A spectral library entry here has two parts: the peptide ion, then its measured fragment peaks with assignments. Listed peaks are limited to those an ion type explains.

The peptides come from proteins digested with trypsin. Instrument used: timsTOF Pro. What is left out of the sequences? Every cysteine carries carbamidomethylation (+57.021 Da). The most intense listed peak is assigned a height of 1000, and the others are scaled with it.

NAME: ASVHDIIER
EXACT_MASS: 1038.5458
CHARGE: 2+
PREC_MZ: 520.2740
mz  rel_int  ion
782.403  762  y6
765.379  55  y6-NH3
736.396  33  b7
645.351  1000  y5
623.304  148  b6
595.312  60  a6
530.326  455  y4
510.231  91  b5
484.752  129  y8²⁺
476.252  37  y8-NH3²⁺
441.235  44  y7²⁺
417.238  161  y3
395.207  36  b4
391.706  385  y6²⁺
383.201  37  y6-NH3²⁺
352.156  42  internal VHD
253.090  50  internal HD
Conf.: 99%